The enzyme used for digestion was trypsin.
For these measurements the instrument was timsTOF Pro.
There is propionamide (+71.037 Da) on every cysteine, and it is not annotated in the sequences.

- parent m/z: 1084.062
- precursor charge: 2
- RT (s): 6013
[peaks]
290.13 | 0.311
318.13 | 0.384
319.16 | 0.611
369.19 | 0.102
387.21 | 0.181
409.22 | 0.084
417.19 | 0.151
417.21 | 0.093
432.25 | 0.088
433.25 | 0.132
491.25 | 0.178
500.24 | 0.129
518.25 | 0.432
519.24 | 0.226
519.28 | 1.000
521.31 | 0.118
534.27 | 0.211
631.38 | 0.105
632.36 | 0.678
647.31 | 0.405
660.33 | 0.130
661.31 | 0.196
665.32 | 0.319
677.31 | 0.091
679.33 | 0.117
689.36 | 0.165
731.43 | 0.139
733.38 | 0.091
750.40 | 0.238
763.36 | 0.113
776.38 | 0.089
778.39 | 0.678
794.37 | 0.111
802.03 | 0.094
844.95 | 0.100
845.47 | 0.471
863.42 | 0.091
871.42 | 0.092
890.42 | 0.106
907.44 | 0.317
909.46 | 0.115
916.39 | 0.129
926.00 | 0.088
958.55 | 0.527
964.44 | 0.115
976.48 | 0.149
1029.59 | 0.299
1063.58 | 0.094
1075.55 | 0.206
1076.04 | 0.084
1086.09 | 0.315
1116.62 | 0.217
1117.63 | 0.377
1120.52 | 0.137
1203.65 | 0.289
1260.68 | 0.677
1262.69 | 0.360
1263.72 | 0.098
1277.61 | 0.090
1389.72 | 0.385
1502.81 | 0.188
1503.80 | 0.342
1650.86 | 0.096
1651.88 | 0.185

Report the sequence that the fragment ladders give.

For the precursor at m/z 1084.062 in charge state 2+, the neutral mass is 2166.109 Da.

y series, read from the C-terminus, beginning at water plus a proton (19.018):
y 319.16: +300.14 = a gap consistent with H + Y, or N + W
y 432.25: +113.09 = L/I
y 519.28: +87.03 = S
y 632.36: +113.08 = L/I
y 731.43: +99.07 = V
y 845.47: +114.04 = N
y 958.55: +113.08 = L/I
y 1029.59: +71.04 = A
y 1116.62: +87.03 = S
y 1203.65: +87.03 = S
y 1260.68: +57.03 = G
y 1389.72: +129.04 = E
y 1502.81: +113.09 = L/I
Delta (MH+ - last y): 664.31 = a gap, not read here

b ions in order from the N-terminus, measured from a proton (1.007):
b2 318.13: +317.12 = a gap consistent with M + W
b3 417.19: +99.06 = V
b4 518.25: +101.06 = T
b5 665.32: +147.07 = F
b6 778.39: +113.07 = L/I
b7 907.44: +129.05 = E
b8 964.44: +57.00 = G

Result: [gap 317.12]VTFLEGSSALNVLSL[gap 300.14], incomplete where a mass is shown. I and L are not distinguished.

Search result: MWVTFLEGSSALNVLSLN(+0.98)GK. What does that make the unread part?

- MW: calculated 317.120, observed 317.12
- N(+0.98)GK: calculated 300.143, observed 300.14
The peptide's calculated mass is 2166.103 Da.

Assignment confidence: 95%
Fragment ions:
519.28	y5
632.36	y6
778.39	b6
1260.68	y13
319.16	y3
958.55	y9
845.47	y8
518.25	b4
647.31	b5-H2O
1389.72	y14
318.13	b2
665.32	b5
907.44	b7
290.13	a2
1029.59	y10
1203.65	y12
750.40	a6
1116.62	y11
534.27	internal WVTF
1075.55	precursor-NH3^2
1502.81	y15
387.21	internal WVT
491.25	internal TFLE
417.19	b3
731.43	y7
1120.52	b10-H2O
964.44	b8
369.19	internal WVT-H2O
432.25	y4